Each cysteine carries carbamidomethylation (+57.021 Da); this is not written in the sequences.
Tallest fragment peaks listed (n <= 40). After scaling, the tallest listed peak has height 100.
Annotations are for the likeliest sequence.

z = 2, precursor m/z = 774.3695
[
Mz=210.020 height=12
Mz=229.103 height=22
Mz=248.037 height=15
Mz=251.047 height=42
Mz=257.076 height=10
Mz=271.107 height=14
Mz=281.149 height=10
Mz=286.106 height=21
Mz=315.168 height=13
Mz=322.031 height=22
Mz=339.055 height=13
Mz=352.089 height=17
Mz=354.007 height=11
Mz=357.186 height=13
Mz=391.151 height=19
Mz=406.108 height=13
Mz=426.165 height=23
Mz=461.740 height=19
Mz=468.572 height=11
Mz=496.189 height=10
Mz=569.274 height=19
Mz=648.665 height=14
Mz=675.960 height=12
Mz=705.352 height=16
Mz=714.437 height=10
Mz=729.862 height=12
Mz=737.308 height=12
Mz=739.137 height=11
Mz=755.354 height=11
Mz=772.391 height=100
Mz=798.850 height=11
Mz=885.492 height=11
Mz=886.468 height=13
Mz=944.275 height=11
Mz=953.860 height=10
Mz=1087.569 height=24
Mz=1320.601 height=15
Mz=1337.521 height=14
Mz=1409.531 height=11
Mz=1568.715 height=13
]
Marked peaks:
y7	772.391
y8	885.492
b4	391.151
y7-NH3	755.354
b3-H2O	286.106
SNI internal	315.168
Peptide: SSESASNIPDAVNTR - 0.60; other - 0.40

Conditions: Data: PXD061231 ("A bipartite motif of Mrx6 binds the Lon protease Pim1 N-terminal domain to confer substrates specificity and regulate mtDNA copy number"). Organism: Saccharomyces cerevisiae. Sample details: material: mitochondria. The digestion used trypsin. These spectra were measured on impact II. Note that fragments of known charge are reported as if singly charged.